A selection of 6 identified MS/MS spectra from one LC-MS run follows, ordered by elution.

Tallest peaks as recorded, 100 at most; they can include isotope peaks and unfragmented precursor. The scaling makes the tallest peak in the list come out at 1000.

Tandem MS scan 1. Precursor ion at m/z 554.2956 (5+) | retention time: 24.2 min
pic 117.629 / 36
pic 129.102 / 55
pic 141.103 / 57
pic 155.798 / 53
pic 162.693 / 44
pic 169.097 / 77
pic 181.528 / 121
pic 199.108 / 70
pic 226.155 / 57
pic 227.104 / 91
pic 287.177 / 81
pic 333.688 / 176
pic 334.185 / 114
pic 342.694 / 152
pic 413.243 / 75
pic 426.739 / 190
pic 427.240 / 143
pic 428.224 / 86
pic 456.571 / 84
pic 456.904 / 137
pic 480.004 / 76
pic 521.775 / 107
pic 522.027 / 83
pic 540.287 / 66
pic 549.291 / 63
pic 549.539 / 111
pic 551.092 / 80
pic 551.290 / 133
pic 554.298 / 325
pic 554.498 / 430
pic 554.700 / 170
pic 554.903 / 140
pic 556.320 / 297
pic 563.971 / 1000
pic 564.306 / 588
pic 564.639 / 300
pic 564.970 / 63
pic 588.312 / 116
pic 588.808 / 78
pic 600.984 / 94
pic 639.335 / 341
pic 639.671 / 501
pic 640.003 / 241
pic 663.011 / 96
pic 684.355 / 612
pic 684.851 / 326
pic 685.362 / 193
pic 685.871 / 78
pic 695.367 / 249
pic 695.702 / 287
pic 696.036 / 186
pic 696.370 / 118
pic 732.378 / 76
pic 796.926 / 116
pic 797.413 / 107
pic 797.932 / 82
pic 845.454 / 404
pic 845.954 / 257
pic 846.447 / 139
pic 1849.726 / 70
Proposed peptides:
  AREAKQPAPEPPKPYSLVRESSSSR | strong, 90%
Mods: none
Annotation:
141.103  internal-PA-CO
169.097  internal-PA
199.108  internal-PE-CO
226.155  internal-PK
227.104  internal-PE
333.688  b6-H2O++
334.185  b6-NH3++
342.694  b6++
426.739  b8++
427.240  b8++ 13C
428.224  b4
456.571  y12+++
456.904  y12+++ 13C
554.298  precursor^5
554.498  precursor^5 13C
554.700  precursor^5 13C2
554.903  precursor^5 13C3
556.320  b5
563.971  y15+++
564.306  y15+++ 13C
564.639  y15+++ 13C2
564.970  y15+++ 13C3
588.312  b11++
588.808  b11++ 13C
639.335  y17+++
639.671  y17+++ 13C
640.003  y17+++ 13C2
663.011  y18+++
684.355  y12++
684.851  y12++ 13C
695.367  y19+++
695.702  y19+++ 13C
696.036  y19+++ 13C2
696.370  y19+++ 13C3
796.926  y14++
845.454  y15++
845.954  y15++ 13C

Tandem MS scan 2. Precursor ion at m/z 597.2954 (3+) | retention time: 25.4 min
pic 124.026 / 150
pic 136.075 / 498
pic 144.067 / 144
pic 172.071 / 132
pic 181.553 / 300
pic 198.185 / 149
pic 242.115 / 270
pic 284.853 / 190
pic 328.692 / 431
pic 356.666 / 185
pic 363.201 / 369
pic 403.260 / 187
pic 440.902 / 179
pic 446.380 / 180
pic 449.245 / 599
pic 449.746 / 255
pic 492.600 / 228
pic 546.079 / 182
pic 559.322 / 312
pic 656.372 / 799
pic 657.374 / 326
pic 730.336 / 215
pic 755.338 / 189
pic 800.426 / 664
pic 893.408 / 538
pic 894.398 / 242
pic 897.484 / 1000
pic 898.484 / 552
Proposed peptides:
  SPKSQDSYPGSPSLSPR | strong, 90%
Mods: none
Annotation:
136.075  immonium Y
242.115  internal-PGS
328.692  y6++
356.666  b7-H2O++
363.201  y7-H2O++
449.245  y9++
449.746  y9++ 13C
559.322  y5
656.372  y6
657.374  y6 13C
730.336  b7
800.426  y8
893.408  b8
897.484  y9
898.484  y9 13C

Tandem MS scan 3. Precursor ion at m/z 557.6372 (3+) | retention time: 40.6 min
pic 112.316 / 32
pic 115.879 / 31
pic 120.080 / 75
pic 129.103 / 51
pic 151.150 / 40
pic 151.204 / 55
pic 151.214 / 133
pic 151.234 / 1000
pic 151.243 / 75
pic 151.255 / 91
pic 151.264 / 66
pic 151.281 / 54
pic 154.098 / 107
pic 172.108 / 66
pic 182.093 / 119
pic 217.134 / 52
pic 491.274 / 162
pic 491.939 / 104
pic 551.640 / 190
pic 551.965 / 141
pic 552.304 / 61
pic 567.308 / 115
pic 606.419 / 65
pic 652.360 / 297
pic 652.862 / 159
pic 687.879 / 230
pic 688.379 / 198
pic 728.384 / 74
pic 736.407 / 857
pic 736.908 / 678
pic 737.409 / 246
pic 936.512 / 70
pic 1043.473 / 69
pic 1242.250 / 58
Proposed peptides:
  QAPAGLPRETLFQSR | strong, 90%
Mods: none
Annotation:
120.080  immonium F
172.108  a2
182.093  b2-H2O
491.274  y13+++
551.640  precursor-H2O+++
551.965  precursor-NH3+++
552.304  precursor-NH3+++ 13C
567.308  y9++
652.360  y11++
652.862  y11++ 13C
687.879  y12++
688.379  y12++ 13C
736.407  y13++
736.908  y13++ 13C
737.409  y13++ 13C2

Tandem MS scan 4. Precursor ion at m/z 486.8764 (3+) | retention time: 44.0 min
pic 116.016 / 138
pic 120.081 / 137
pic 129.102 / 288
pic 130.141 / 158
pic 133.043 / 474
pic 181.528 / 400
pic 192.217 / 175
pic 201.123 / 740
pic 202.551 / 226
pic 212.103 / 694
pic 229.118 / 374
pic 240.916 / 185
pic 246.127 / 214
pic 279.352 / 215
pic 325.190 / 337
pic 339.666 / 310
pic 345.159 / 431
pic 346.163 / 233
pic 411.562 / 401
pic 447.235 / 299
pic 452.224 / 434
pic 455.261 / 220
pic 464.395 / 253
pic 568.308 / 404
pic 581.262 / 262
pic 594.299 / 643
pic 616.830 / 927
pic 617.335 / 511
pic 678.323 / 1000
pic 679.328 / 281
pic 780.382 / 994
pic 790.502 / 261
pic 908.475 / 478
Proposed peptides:
  C(cam)LAFEC(cam)PENYR | strong, 90%
Mods: carbamidomethylation on C1 and carbamidomethylation on C6
Annotation:
120.081  immonium F
133.043  a1
246.127  a2
339.666  y5++
345.159  b3
452.224  y3
581.262  y4
678.323  y5
679.328  y5 13C
Probable second peptide in the scan: VEPNIKWFGNTR/3 at m/z 487.59, with b2 229.118, y4 447.235, y5 594.299, y6 780.382, y7 908.475

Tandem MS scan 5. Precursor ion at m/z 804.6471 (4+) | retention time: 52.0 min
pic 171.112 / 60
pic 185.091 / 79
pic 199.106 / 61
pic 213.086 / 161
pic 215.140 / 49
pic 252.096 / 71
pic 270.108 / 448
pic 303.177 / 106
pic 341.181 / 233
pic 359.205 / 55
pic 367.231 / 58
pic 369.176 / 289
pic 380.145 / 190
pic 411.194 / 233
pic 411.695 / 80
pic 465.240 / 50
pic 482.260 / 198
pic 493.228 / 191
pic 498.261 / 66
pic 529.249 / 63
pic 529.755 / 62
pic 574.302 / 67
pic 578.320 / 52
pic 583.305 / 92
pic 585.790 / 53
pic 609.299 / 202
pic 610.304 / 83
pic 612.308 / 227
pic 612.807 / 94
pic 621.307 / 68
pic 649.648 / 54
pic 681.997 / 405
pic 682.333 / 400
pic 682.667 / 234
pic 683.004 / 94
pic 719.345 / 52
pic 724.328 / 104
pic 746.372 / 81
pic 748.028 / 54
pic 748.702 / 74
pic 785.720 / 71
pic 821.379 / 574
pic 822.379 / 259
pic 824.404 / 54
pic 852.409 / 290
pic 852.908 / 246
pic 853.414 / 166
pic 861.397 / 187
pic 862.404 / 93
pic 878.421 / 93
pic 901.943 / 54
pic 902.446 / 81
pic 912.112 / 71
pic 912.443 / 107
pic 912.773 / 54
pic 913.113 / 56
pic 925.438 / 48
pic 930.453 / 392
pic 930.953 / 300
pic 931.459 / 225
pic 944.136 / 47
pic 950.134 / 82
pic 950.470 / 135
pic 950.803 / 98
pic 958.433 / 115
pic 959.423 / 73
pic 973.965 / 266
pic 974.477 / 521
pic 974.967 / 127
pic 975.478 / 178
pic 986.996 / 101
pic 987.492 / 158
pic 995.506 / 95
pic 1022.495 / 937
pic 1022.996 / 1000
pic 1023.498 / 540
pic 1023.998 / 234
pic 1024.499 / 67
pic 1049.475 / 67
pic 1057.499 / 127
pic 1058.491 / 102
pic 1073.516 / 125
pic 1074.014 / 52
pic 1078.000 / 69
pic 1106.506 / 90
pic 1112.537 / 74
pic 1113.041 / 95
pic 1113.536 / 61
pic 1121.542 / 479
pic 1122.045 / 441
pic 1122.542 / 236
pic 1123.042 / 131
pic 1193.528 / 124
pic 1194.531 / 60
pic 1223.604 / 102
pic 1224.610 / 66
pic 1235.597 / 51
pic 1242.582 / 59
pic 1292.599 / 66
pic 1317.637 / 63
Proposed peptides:
  DPGVITYDLPTPPGEKKDVSGPMPDSYSPR | very strong, 99%
Mods: none
Annotation:
171.112  internal-PT-CO
185.091  a2
199.106  internal-PT
213.086  b2
215.140  internal-IT
252.096  b3-H2O
270.108  b3
341.181  a4
359.205  y3
367.231  internal-PGVI
369.176  b4
380.145  internal-TYD
411.194  y7++
411.695  y7++ 13C
482.260  b5
493.228  internal-ITYD
583.305  b6
609.299  y5
610.304  y5 13C
649.648  y18+++
681.997  y19+++
682.333  y19+++ 13C
682.667  y19+++ 13C2
683.004  y19+++ 13C3
724.328  y6
746.372  b7
748.028  y21+++
785.720  y22+++
821.379  y7
822.379  y7 13C
861.397  b8
862.404  b8 13C
878.421  y24+++
912.112  y25+++
912.443  y25+++ 13C
912.773  y25+++ 13C2
913.113  y25+++ 13C3
925.438  y17++
973.965  y18++
974.477  b9
975.478  b9 13C
1022.495  y19++
1022.996  y19++ 13C
1023.498  y19++ 13C2
1023.998  y19++ 13C3
1049.475  y9
1106.506  y10
1112.537  y21-H2O++
1113.041  y21-H2O++ 13C
1113.536  y21-H2O++ 13C2
1121.542  y21++
1122.045  y21++ 13C
1122.542  y21++ 13C2
1123.042  y21++ 13C3
1193.528  y11
1194.531  y11 13C
1235.597  y23++
1292.599  y12

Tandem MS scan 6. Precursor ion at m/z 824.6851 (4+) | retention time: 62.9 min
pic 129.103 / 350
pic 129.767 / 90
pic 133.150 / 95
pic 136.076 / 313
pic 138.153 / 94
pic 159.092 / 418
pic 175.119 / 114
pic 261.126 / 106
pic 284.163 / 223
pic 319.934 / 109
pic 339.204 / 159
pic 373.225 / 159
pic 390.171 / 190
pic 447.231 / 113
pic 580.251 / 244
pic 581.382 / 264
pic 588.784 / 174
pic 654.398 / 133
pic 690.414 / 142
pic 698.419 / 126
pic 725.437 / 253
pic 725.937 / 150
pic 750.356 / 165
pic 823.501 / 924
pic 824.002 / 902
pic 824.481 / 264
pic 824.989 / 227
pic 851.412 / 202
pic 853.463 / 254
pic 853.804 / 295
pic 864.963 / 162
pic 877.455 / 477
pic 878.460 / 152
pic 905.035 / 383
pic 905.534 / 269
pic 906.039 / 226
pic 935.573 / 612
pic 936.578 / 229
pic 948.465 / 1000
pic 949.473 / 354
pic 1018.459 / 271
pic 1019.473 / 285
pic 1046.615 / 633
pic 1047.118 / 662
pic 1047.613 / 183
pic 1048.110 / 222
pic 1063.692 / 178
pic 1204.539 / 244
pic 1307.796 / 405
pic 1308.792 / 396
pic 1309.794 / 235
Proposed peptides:
  TEKMAVDQDWPSVYPVAAPFKPSAVPLPVR | strong, 90%
Mods: none
Annotation:
136.076  immonium Y
159.092  immonium W
175.119  y1
261.126  internal-YP
284.163  internal-PSV
339.204  internal-PVAA
373.225  internal-PFK
581.382  y5
654.398  y12++
725.437  y14++
725.937  y14++ 13C
905.035  y17++
905.534  y17++ 13C
906.039  y17++ 13C2
935.573  y9
936.578  y9 13C
1018.459  b9
1046.615  y20++
1047.118  y20++ 13C
1047.613  y20++ 13C2
1048.110  y20++ 13C3
1204.539  b10
1307.796  y12
1308.792  y12 13C
1309.794  y12 13C2
Probable second peptide in the scan: DILKEMFPYEASTPTGISASC(cam)R/3 at m/z 825.06, with y5 580.251, y8 851.412, b7 877.455, y9 948.465

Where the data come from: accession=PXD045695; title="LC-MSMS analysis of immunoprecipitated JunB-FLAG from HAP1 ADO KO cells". Taxon: Homo sapiens. The sample: strain: HAP1; material: cells; genotype: ADO knockout, transfected with JUNB-FLAG plasmid; health: chronic myelogenous leukemia derived cell line; treatment: non-targeting control siRNA; dose: 25 nM siRNA; medium: IMDM; extract: JUNB-FLAG immunoprecipitation (Flag-Trap), Arg-C digest. Spectra from Orbitrap Eclipse, fragmentation method HCD.